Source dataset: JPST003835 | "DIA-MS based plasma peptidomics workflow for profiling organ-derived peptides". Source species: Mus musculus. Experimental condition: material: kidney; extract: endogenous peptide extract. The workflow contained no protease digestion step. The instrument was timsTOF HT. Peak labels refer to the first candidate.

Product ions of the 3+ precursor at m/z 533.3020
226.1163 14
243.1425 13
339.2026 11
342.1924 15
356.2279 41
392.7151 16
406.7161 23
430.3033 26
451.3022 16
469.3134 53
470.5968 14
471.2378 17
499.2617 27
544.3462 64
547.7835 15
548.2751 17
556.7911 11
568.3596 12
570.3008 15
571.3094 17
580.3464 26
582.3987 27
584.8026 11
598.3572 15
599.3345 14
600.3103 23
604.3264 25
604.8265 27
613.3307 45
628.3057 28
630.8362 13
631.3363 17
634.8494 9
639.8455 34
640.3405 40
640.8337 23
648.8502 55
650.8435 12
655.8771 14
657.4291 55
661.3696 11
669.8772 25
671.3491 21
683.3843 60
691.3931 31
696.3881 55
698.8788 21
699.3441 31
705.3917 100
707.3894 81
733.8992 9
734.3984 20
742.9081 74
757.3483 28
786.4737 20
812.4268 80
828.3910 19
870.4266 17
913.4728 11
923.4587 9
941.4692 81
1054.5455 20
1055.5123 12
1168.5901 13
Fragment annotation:
b6 2+: 342.19
int(LNK): 356.23
b7 2+: 406.72
y4: 430.30
int(LNKL): 469.31
b8 2+: 471.24
int(IRND): 499.26
y5: 544.35
b5: 568.36
b10 2+: 584.80
b11-H2O 2+: 639.85
b11-NH3 2+: 640.34
b11 2+: 648.85
y11 2+: 650.84
y6: 657.43
b6: 683.38
b12-H2O 2+: 696.39
y12-NH3 2+: 698.88
b12 2+: 705.39
y12 2+: 707.39
y13-H2O 2+: 733.90
y13-NH3 2+: 734.40
y13 2+: 742.91
y7: 786.47
b7: 812.43
a8: 913.47
b8-H2O: 923.46
b8: 941.47
b9: 1054.55
b10: 1168.59
Candidates:
- LAIRNDEELNKLLG [secure, 99%]
Modified residues: none | Molecular formula: C69H120N20O23 | Calculated monoisotopic mass: 1596.8835 Da | Bond coverage: 11 of 13 | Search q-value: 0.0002 | Order not fixed by the main ion series: R4-N5, L13-G14